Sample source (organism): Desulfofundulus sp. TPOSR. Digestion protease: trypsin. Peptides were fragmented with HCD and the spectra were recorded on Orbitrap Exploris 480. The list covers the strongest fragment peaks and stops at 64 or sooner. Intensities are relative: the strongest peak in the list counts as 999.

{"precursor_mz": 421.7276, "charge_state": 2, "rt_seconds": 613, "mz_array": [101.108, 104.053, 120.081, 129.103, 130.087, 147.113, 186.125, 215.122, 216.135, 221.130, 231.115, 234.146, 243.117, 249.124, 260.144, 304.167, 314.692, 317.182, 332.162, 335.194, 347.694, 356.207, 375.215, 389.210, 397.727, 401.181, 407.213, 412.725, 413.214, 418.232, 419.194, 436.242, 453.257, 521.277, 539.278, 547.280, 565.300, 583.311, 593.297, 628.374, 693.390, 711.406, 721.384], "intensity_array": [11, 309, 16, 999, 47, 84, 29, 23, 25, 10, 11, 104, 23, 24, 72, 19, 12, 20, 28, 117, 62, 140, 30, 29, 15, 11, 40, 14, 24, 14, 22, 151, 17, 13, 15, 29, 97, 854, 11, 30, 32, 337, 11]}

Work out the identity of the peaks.
y1 +K	147.113
y2 +S	234.146
y3 +T	335.194
y4 +T	436.242
y5 +F	583.311
y6 +K	711.406
y6++	356.207
b2 +MK	260.144
b3 +F	407.213
y1-H2O	129.103
y1-NH3	130.087
y2-H2O	216.135
y3-H2O	317.182
y4-H2O	418.232
y5-H2O	565.300
y6-H2O	693.390
y6-NH3++	347.694
b2-NH3	243.117
prec-H2O++	412.725
prec-NH3++	413.214
internal FT-CO	221.130
internal FT-H2O	231.115
internal FT	249.124
immonium K	101.108
immonium M	104.053
immonium F	120.081

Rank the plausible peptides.
MKFTTSK, 99%

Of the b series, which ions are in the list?
b2 and b3.

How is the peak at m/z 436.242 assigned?
The ion observed at m/z 436.242 is y4. It represents the last 4 residues (TTSK), charge 1+.

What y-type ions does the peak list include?
y1, y2, y3, y4, y5 and y6.

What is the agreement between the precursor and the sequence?
Calculation gives m/z 421.7257, hence an error of +4.6 ppm.